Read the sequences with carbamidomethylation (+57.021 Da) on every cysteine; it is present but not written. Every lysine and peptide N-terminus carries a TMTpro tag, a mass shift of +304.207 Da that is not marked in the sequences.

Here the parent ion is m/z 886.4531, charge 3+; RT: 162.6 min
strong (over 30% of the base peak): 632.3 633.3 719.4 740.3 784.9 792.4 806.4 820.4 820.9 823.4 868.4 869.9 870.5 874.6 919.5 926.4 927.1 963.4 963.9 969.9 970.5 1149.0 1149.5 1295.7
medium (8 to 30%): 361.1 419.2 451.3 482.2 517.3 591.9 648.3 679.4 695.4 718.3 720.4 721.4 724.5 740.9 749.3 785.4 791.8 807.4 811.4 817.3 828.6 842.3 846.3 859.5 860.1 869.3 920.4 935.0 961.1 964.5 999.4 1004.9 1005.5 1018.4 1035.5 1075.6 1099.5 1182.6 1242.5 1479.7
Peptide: NPYLQDFLSAEGVLSSDGVWR
How sure: 0.99
PTMs: only the fixed ones | Precursor mass error: -3.1 ppm | Share of listed intensity explained: 44% | Bonds covered: 15 of 20 | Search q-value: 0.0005 | Organism: Homo sapiens | Observed mass: 2656.337 Da
Peak annotations: 361.1 [y2] | 419.2 [b1] | 517.3 [y4] | 591.9 [b7++] | 632.3 [y5] | 679.4 [b3] | 718.3 [b10-H2O++] | 719.4 [y6] | 720.4 [y6 isotope] | 791.8 [b11++] | 806.4 [y7] | 807.4 [y7 isotope] | 820.4 [b12++] | 919.5 [y8] | 920.4 [y8 isotope] | 926.4 [b14++] | 961.1 [b15-H2O++] | 969.9 [b15++] | 1018.4 [y9 or b6-NH3] | 1035.5 [b6] | 1075.6 [y10] | 1099.5 [b18++] | 1149.0 [b19++] | 1182.6 [b7] | 1242.5 [b20++] | 1295.7 [b8]

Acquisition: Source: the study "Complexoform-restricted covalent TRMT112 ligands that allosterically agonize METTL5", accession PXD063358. The sample is from Homo sapiens. Digest: trypsin. Fragmentation = CID. Fragment masses are of low resolution, good to about 0.5 m/z.